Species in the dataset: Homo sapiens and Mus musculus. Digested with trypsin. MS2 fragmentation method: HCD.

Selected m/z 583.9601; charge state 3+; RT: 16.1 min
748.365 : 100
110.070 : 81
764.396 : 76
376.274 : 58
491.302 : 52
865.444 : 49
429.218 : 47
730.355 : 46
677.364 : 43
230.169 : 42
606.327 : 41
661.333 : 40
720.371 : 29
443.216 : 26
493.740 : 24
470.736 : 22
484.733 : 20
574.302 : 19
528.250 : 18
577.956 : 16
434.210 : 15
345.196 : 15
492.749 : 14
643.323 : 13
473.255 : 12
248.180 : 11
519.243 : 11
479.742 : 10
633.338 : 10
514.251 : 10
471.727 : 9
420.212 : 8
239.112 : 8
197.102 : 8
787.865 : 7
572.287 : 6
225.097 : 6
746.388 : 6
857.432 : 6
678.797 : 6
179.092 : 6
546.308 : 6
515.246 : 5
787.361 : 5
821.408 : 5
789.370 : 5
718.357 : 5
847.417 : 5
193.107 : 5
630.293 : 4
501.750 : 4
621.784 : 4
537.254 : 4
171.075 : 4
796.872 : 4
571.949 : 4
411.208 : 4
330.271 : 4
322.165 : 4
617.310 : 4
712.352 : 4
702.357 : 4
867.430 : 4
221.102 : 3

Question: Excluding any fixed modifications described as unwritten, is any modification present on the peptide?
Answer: Yes, this peptide carries a TMT 6/10/11-plex tag on the N-terminus and a TMT 6/10/11-plex tag on K12.

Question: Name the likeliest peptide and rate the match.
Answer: {"[TMT6plex]-DQTSSHTSADDK[TMT6plex]": "99%"}

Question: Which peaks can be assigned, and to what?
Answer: 376.274 (y1) | 491.302 (y2) | 606.327 (y3) | 677.364 (y4) | 764.396 (y5) | 865.444 (y6) | 501.750 (y7^2) | 345.196 (b1) | 473.255 (b2) | 574.302 (b3) | 661.333 (b4) | 748.365 (b5) | 443.216 (b6^2) | 493.740 (b7^2) | 537.254 (b8^2) | 630.293 (b10^2) | 746.388 (y5-H2O) | 492.749 (y7-H2O^2) | 643.323 (b4-H2O) | 730.355 (b5-H2O) | 434.210 (b6-H2O^2) | 484.733 (b7-H2O^2) | 528.250 (b8-H2O^2) | 678.797 (b11-H2O^2) | 546.308 (a3) | 633.338 (a4) | 720.371 (a5) | 577.956 (prec-H2O^3) | 197.102 (internal SH-CO) | 221.102 (internal HT-H2O) | 225.097 (internal SH) | 239.112 (internal HT) | 110.070 (Imm-H) | 230.169 (intact tag)

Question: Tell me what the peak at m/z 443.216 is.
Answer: m/z 443.216: b6^2, the first 6 residues (DQTSSH), charge 2+.